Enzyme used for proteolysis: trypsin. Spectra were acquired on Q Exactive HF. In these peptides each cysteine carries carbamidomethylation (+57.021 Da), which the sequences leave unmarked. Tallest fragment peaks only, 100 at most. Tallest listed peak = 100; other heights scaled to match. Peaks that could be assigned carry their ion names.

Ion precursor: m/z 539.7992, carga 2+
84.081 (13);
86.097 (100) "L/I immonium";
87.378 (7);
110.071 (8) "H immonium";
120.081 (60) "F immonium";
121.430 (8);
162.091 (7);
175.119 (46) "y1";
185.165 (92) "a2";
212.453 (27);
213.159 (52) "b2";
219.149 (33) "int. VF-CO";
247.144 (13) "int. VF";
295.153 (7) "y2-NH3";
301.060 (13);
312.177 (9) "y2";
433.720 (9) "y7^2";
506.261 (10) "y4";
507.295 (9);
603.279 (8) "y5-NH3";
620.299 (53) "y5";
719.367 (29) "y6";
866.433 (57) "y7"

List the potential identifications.
IVFVNGHHR
Conf.: 99%
Other contenders: -

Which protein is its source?
Iron-regulated ABC transporter permease protein SufD (SAMN04488557_0946, A0A1I7N0M5, Hyphomicrobium facile), residues 98 to 106.

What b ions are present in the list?
b2.

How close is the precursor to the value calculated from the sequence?
By calculation the m/z is 539.7989, which means an error of +0.6 ppm.